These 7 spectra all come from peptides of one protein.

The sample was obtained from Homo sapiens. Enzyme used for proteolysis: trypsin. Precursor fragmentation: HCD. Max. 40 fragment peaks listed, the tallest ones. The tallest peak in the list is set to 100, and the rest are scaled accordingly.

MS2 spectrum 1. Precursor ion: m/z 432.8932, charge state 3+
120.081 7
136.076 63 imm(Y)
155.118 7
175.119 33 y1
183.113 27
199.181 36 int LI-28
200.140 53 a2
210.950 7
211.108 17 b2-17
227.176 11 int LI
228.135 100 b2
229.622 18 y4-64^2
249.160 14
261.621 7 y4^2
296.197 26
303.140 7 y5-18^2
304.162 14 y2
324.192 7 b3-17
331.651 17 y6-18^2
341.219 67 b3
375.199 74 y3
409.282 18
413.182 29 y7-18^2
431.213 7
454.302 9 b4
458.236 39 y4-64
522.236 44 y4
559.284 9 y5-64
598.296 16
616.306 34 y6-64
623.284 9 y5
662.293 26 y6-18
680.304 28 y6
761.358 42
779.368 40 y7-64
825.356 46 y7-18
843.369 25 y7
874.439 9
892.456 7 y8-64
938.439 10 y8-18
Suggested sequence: INLIYGTM(ox)AER
Confidence: firm

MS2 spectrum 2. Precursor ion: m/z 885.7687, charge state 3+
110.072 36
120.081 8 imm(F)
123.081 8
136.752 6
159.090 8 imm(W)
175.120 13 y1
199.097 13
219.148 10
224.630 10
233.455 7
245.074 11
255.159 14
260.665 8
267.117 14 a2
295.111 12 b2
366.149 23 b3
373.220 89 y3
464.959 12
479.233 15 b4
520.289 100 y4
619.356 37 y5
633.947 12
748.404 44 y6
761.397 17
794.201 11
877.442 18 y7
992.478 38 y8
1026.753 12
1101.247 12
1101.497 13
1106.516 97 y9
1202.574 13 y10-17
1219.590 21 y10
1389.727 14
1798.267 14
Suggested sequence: YMALLMDWIEGLINDEEVFPTR
Confidence: firm

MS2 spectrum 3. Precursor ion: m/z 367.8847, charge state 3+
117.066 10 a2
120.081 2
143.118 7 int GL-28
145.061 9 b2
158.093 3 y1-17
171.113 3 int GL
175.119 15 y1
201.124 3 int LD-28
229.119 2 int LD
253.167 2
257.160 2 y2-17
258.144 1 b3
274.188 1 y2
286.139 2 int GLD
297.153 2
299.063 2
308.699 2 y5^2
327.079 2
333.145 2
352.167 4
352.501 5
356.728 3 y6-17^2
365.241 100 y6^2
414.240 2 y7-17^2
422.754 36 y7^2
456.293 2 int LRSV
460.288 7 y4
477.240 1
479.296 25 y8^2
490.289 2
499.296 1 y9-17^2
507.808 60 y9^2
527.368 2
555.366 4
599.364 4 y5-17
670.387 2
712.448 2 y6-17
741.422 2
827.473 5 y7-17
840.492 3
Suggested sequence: SGLDLRSVVR
Confidence: firm

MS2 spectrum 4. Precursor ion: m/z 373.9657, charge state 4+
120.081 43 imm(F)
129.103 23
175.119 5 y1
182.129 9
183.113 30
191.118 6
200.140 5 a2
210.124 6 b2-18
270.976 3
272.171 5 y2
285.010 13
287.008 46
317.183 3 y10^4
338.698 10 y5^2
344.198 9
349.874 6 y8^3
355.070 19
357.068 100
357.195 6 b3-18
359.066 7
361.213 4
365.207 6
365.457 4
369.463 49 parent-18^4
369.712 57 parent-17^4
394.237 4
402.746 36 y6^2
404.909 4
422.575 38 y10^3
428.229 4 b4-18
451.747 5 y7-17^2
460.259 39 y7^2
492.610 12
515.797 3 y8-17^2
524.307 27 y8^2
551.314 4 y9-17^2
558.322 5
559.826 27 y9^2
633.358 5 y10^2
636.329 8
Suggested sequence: QVFAKDKTFRPR
Confidence: firm

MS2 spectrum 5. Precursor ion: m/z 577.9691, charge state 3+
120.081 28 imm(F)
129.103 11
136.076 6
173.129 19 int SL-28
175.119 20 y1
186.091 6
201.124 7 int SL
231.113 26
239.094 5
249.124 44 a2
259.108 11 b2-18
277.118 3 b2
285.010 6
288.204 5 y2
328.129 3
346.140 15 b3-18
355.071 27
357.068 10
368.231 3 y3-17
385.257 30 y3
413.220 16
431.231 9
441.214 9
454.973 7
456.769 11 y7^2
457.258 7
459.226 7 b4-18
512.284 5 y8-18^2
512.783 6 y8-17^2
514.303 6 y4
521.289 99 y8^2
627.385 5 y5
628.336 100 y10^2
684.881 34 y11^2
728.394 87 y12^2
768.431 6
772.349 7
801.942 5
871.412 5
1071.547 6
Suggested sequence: EFSLVDQ(deam)RELEPLR
Confidence: firm

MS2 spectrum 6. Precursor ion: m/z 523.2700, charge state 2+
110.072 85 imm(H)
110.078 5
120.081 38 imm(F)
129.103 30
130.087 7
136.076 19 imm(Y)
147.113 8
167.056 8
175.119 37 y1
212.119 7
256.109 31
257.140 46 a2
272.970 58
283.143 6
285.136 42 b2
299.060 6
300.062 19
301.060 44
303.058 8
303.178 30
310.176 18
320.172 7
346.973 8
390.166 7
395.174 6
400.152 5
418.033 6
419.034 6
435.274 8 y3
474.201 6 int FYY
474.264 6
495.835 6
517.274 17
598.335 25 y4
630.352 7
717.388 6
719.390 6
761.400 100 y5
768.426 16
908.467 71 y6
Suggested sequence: HFYYFIR
Confidence: firm

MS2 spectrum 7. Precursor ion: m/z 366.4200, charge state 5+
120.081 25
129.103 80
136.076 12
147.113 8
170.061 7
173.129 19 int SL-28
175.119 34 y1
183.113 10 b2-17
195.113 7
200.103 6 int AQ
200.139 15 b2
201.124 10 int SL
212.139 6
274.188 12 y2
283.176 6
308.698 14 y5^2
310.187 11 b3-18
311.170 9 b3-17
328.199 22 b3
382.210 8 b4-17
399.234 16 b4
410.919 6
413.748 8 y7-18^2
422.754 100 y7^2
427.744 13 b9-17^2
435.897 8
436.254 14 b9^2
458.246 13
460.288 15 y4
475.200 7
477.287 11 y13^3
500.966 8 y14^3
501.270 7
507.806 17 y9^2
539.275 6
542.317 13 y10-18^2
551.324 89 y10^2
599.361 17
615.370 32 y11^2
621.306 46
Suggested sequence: KAQASLKSGLDLRSVVR
Confidence: firm

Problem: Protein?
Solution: MOB kinase activator 3C (MOB3C, Q70IA8).

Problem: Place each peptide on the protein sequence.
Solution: QVFAKDKTFRPR (7-18), KAQASLKSGLDLRSVVR (33-49), SGLDLRSVVR (40-49), INLIYGTMAER (71-81), YMALLMDWIEGLINDEEVFPTR (117-138), HFYYFIR (188-194), EFSLVDQRELEPLR (195-208).

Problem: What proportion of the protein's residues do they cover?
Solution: The coverage comes to 83 of 216 residues, or 38%.